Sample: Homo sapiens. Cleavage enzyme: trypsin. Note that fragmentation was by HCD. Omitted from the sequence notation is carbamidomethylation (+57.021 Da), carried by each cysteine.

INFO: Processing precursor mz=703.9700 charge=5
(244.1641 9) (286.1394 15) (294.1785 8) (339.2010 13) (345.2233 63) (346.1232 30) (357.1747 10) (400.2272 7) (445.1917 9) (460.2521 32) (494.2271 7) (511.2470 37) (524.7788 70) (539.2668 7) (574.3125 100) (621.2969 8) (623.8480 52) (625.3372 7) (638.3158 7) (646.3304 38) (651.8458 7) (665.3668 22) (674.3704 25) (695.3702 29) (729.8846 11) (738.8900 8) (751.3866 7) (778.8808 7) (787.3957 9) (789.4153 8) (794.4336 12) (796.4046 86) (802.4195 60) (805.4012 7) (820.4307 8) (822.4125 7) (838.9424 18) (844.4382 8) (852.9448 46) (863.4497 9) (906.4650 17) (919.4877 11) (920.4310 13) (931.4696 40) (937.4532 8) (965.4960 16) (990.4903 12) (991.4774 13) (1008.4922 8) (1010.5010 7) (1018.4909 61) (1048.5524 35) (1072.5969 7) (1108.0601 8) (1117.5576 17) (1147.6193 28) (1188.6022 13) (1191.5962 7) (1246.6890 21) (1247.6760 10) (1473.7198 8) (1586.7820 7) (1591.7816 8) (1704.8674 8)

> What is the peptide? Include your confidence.
GHSTRPLAVEVVTEDLPQLGDLAVSEVGWDGLR 0.98

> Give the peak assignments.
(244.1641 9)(?) (286.1394 15)(internal LGD) (294.1785 8)(?) (339.2010 13)(internal LPQ) (345.2233 63)(y3) (346.1232 30)(internal TED) (357.1747 10)(internal GDLA) (400.2272 7)(?) (445.1917 9)(internal VTED) (460.2521 32)(y4) (494.2271 7)(?) (511.2470 37)(internal PQLGD) (524.7788 70)(b10++) (539.2668 7)(b5) (574.3125 100)(b11++) (621.2969 8)(?) (623.8480 52)(b12++) (625.3372 7)(?) (638.3158 7)(?) (646.3304 38)(y5) (651.8458 7)(?) (665.3668 22)(b13-H2O++) (674.3704 25)(b13++) (695.3702 29)(?) (729.8846 11)(b14-H2O++) (738.8900 8)(b14++) (751.3866 7)(?) (778.8808 7)(?) (787.3957 9)(b15-H2O++) (789.4153 8)(?) (794.4336 12)(?) (796.4046 86)(b15++) (802.4195 60)(y7) (805.4012 7)(?) (820.4307 8)(b8) (822.4125 7)(?) (838.9424 18)(?) (844.4382 8)(b16-NH3++) (852.9448 46)(b16++) (863.4497 9)(?) (906.4650 17)(y17++) (919.4877 11)(?) (920.4310 13)(?) (931.4696 40)(y8) (937.4532 8)(?) (965.4960 16)(b18++) (990.4903 12)(?) (991.4774 13)(?) (1008.4922 8)(?) (1010.5010 7)(?) (1018.4909 61)(y9) (1048.5524 35)(b10) (1072.5969 7)(?) (1108.0601 8)(b21++) (1117.5576 17)(y10) (1147.6193 28)(b11) (1188.6022 13)(y11) (1191.5962 7)(?) (1246.6890 21)(b12) (1247.6760 10)(?) (1473.7198 8)(y14) (1586.7820 7)(?) (1591.7816 8)(b15) (1704.8674 8)(b16)

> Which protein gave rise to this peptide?
Tenascin (TNC, P24821), residues 1332 to 1364.